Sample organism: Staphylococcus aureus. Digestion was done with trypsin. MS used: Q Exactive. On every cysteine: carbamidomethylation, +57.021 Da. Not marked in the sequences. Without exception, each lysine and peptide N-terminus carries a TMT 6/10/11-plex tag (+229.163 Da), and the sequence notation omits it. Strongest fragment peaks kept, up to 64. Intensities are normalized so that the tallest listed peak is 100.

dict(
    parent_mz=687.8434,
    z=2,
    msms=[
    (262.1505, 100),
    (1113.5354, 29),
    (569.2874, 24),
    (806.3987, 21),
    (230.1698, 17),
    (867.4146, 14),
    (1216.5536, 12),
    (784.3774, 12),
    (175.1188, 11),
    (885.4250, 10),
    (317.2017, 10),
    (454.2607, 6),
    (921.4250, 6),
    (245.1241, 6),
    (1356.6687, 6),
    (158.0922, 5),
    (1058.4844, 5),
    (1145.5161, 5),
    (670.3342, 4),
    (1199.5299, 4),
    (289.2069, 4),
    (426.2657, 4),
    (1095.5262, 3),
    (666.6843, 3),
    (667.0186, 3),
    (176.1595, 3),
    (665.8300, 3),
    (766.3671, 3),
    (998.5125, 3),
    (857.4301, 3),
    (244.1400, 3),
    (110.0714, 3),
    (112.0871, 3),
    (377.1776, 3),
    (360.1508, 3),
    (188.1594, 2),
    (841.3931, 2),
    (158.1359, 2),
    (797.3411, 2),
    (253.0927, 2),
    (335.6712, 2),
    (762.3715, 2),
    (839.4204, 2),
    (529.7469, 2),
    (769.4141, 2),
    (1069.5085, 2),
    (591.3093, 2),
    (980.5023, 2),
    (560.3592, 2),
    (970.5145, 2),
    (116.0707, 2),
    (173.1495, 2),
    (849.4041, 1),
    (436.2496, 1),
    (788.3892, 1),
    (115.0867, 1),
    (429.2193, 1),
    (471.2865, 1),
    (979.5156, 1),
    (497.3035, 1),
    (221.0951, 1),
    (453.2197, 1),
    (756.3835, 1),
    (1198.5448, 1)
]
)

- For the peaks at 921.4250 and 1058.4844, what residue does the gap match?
  That is a gap of 137.0594, so it matches histidine (H) (residue mass 137.0589).

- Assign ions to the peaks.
  175.12 (y1), 262.15 (y2), 377.18 (y3), 591.31 (y5), 806.40 (y7), 921.43 (y8), 1058.48 (y9), 529.75 (y9++), 317.20 (b1), 454.26 (b2), 569.29 (b3), 670.33 (b4), 784.38 (b5), 885.43 (b6), 998.51 (b7), 1113.54 (b8), 158.09 (y1-NH3), 244.14 (y2-H2O), 245.12 (y2-NH3), 360.15 (y3-NH3), 788.39 (y7-H2O), 436.25 (b2-H2O), 766.37 (b5-H2O), 867.41 (b6-H2O), 980.50 (b7-H2O), 1095.53 (b8-H2O), 289.21 (a1), 426.27 (a2), 756.38 (a5), 857.43 (a6), 970.51 (a7), 253.09 (int. HD), 110.07 (imm. H), 112.09 (imm. R-NH3), 230.17 (cleaved tag)

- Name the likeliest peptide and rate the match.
  SHDTNTIDSR
Probability: 0.99

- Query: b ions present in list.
  b1, b2, b3, b4, b5, b6, b7 and b8.

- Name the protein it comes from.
  Probable quinol oxidase subunit 3 (qoxC, Q99V38), residues 2 to 11.

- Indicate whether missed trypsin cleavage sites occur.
  Missed sites: 0.

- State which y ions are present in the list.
  y1, y2, y3, y5, y7, y8 and y9.